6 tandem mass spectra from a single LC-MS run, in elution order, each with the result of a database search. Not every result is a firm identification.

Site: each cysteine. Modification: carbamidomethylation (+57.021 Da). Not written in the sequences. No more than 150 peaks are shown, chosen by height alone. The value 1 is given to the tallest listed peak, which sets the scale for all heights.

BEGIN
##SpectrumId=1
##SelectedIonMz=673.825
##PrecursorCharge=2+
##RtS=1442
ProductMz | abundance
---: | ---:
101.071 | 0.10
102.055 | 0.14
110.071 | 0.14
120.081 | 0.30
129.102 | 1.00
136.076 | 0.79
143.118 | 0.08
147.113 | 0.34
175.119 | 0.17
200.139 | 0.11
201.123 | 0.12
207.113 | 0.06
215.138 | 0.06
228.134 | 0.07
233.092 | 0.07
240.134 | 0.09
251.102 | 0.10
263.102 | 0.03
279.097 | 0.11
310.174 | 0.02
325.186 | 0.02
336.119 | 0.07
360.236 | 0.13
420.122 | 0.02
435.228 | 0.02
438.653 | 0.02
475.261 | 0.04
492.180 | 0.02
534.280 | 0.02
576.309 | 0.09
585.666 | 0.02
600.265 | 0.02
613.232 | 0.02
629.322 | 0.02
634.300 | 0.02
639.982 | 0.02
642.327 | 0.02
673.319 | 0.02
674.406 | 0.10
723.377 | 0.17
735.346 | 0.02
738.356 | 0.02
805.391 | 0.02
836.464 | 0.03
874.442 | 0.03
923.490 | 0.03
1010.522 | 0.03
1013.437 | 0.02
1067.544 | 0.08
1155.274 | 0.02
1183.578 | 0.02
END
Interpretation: YDGSSIFTDGKR via the M+1 peak, 99%
Precursor neutral mass: 1345.635 Da (M+1 peak)
Annotated peaks: 175.119 y1; 360.236 y3; 475.261 y4; 576.309 y5; 723.377 y6; 836.464 y7; 923.490 y8; 1010.522 y9; 1067.544 y10; 534.280 y10++; 279.097 b2; 336.119 b3; 251.102 a2; 673.319 precursor++; 201.123 internal SI; 120.081 immonium F; 136.076 immonium Y

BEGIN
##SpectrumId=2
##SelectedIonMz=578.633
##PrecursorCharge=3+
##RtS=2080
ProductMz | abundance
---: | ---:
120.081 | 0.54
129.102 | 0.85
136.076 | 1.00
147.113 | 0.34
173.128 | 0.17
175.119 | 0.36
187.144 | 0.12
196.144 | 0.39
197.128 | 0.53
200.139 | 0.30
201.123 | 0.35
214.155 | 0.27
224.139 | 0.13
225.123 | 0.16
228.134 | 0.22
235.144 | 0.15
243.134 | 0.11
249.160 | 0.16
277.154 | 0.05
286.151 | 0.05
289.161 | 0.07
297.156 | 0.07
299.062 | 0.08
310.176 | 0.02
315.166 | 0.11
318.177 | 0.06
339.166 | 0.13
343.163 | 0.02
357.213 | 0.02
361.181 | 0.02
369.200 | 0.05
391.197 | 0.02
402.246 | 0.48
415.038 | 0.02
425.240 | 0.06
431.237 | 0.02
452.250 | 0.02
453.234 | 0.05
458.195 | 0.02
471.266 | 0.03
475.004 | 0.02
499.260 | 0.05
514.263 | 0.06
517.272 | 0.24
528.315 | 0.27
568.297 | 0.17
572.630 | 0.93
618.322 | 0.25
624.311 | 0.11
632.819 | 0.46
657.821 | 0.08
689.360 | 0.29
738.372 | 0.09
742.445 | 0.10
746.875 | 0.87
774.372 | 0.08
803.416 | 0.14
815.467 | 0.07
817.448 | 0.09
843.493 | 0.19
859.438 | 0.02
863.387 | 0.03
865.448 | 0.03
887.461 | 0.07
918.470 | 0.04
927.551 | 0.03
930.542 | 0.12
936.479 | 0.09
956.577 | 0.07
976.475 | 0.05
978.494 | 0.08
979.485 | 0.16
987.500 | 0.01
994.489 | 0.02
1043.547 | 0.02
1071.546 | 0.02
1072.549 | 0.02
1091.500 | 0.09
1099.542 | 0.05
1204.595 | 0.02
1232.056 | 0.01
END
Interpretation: QLDIERPTYTN(deam)LNR, 99%
Precursor neutral mass: 1732.877 Da
Annotated peaks: 175.119 y1; 289.161 y2; 402.246 y3; 517.272 y4; 618.322 y5; 391.197 y6++; 979.485 y8; 568.297 y9++; 632.819 y10++; 689.360 y11++; 746.875 y12++; 803.416 y13++; 499.260 y4-H2O; 624.311 y10-NH3++; 224.139 b2-H2O; 225.123 b2-NH3; 339.166 b3-H2O; 452.250 b4-H2O; 453.234 b4-NH3; 738.372 b6-NH3; 369.200 b6-H2O++; 936.479 b8-NH3; 1099.542 b9-NH3; 657.821 b11-H2O++; 214.155 a2; 572.630 precursor-H2O+++; 200.139 internal LN-CO; 228.134 internal LN; 243.134 internal IE; 286.151 internal ER; 343.163 internal N(deam)LN; 514.263 internal DIER; 136.076 immonium Y

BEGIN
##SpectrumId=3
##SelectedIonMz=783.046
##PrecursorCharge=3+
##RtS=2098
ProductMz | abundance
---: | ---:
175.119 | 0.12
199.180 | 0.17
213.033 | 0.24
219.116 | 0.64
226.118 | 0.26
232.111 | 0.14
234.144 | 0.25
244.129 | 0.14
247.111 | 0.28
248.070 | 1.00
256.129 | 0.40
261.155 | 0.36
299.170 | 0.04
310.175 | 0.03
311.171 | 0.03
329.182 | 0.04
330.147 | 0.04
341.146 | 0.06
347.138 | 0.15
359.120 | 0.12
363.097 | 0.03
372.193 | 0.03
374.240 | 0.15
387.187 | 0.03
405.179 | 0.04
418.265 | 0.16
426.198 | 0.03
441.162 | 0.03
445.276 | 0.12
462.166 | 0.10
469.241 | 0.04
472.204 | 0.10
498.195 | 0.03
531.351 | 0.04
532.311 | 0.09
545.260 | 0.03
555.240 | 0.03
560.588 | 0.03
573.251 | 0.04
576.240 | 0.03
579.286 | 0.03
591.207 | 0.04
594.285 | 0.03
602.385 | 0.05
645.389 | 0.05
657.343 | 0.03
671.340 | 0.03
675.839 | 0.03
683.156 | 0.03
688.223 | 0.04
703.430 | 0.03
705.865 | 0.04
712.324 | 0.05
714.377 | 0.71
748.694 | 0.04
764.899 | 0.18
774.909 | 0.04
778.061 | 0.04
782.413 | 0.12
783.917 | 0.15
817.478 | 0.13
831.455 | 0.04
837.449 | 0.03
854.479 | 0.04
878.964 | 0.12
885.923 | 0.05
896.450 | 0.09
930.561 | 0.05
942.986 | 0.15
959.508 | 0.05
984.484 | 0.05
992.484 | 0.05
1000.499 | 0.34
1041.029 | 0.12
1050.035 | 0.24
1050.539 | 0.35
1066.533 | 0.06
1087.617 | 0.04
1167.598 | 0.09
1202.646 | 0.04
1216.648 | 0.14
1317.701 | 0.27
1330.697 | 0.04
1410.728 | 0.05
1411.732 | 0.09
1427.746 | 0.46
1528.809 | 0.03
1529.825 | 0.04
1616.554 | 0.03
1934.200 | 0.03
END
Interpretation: SCVDENLTPQDKQDALSALNK via the M+1 peak, 99%
Precursor neutral mass: 2346.116 Da (M+1 peak)
Annotated peaks: 261.155 y2; 374.240 y3; 445.276 y4; 532.311 y5; 645.389 y6; 831.455 y8; 959.508 y9; 1087.617 y10; 1202.646 y11; 1330.697 y12; 1427.746 y13; 714.377 y13++; 1528.809 y14; 764.899 y14++; 942.986 y17++; 1000.499 y18++; 1050.035 y19++; 248.070 b2; 347.138 b3; 462.166 b4; 591.207 b5; 244.129 y2-NH3; 657.343 y12-NH3++; 1410.728 y13-NH3; 705.865 y13-NH3++; 1041.029 y19-H2O++; 688.223 b6-NH3; 226.118 internal PQ; 299.170 internal ALN; 311.171 internal NLT-H2O; 329.182 internal NLT; 341.146 internal PQD; 359.120 internal DEN; 387.187 internal DALS; 469.241 internal PQDK; 472.204 internal DENL; 712.324 internal PQDKQD; 1050.539 y19++ isotope; 1411.732 y13-NH3 isotope; 1529.825 y14 isotope

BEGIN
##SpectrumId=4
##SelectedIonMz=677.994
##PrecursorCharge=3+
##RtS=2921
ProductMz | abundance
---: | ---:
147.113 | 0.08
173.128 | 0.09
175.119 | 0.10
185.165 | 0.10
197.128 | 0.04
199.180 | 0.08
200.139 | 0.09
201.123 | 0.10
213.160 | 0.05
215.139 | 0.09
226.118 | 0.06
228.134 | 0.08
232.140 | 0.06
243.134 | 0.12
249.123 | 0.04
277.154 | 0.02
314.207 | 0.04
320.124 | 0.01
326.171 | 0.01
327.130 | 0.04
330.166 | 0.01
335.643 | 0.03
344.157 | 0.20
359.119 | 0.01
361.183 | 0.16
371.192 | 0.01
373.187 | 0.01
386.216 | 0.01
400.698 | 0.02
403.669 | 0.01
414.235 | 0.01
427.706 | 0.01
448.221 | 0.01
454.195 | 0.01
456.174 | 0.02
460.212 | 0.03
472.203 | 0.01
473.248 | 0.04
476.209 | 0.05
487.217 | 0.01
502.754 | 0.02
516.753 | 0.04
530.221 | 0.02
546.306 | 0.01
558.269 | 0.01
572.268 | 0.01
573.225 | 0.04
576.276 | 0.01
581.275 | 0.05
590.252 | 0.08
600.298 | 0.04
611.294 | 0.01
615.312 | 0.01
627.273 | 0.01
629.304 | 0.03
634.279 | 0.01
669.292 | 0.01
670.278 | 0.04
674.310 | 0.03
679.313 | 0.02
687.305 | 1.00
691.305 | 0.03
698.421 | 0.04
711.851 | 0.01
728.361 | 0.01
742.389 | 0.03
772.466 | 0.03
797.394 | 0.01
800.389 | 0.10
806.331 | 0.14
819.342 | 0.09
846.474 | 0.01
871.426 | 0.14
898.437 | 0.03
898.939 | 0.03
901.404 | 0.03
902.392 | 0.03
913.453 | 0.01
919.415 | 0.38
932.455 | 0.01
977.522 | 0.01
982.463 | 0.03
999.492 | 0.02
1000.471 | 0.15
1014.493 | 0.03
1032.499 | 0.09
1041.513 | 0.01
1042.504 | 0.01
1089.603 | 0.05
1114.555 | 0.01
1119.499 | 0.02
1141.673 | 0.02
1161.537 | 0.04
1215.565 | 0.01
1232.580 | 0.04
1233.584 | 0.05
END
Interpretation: unidentified
Precursor neutral mass: 2030.960 Da

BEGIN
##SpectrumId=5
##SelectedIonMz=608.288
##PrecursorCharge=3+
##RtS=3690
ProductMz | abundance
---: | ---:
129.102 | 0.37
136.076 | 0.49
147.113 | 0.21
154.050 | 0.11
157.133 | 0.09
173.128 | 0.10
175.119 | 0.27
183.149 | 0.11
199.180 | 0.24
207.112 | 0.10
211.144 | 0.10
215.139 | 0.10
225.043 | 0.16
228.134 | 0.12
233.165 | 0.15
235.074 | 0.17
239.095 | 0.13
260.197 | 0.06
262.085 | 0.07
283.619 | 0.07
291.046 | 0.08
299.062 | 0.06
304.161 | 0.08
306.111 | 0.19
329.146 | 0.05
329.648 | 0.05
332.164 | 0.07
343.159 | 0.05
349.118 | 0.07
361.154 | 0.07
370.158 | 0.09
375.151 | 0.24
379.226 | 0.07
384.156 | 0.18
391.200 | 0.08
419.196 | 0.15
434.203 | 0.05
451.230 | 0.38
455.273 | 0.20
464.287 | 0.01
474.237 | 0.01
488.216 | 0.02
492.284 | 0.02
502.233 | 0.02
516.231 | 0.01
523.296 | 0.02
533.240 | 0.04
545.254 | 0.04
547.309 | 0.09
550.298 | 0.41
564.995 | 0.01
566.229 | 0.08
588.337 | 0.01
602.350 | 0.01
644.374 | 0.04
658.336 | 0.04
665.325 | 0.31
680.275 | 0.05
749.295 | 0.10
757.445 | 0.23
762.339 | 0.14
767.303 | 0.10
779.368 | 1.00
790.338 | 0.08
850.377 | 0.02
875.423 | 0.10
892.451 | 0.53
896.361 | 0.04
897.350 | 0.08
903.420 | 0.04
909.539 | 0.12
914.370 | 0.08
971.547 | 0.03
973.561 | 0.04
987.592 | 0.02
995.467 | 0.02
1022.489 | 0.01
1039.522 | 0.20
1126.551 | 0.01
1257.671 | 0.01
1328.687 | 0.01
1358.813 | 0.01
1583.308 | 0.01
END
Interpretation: SMSIM(ox)NSFINDIFER via the M+3 peak, 95%
Precursor neutral mass: 1821.842 Da (M+3 peak)
Annotated peaks: 175.119 y1; 304.161 y2; 451.230 y3; 306.111 b3; 419.196 b4; 566.229 b5; 680.275 b6; 767.303 b7; 914.370 b8; 434.203 y3-NH3; 502.233 b5-CH4SO; 749.295 b7-H2O; 850.377 b8-CH4SO; 896.361 b8-H2O; 897.350 b8-NH3; 391.200 a4

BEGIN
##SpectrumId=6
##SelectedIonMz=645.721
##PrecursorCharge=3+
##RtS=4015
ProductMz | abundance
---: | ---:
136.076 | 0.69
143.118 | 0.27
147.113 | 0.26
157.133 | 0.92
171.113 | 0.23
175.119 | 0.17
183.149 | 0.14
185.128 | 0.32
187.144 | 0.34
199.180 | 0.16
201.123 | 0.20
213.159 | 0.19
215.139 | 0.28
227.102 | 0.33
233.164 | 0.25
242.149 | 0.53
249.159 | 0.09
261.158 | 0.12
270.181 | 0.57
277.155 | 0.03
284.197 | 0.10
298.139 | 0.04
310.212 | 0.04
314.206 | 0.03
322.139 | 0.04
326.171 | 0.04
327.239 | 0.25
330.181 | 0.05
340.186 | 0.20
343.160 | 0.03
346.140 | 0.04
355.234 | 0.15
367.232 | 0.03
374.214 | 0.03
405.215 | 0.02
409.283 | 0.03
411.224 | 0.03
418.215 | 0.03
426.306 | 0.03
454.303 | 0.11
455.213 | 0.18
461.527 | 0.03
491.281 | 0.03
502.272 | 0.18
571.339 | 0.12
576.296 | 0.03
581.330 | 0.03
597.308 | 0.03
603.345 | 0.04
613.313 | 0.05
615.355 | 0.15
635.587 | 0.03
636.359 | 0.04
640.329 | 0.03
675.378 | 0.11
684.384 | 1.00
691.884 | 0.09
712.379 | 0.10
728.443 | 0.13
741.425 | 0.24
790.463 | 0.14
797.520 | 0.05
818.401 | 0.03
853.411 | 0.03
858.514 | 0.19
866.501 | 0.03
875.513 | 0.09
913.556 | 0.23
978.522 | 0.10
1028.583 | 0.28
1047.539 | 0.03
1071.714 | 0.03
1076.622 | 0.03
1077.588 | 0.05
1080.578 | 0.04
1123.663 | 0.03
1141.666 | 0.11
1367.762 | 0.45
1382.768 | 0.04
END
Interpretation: AIGLVIPELN(deam)GKLIGAAQR via the M+1 peak, 90%
Precursor neutral mass: 1934.141 Da (M+1 peak)
Annotated peaks: 175.119 y1; 374.214 y3; 502.272 y5; 615.355 y6; 728.443 y7; 913.556 y9; 1028.583 y10; 1141.666 y11; 571.339 y11++; 1367.762 y13; 684.384 y13++; 790.463 y15++; 875.513 y17++; 185.128 b2; 242.149 b3; 355.234 b4; 454.303 b5; 675.378 y13-H2O++; 866.501 y17-H2O++; 157.133 a2; 327.239 a4; 426.306 a5; 143.118 internal IG-CO; 171.113 internal IG; 213.159 internal LV; 227.102 internal PE; 270.181 internal GLV; 284.197 internal IGL; 310.212 internal VIP; 340.186 internal IPE; 455.213 internal PELN(deam); 640.329 internal PELN(deam)GK

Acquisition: Peptides were produced with trypsin as the protease. Run on Q Exactive HF.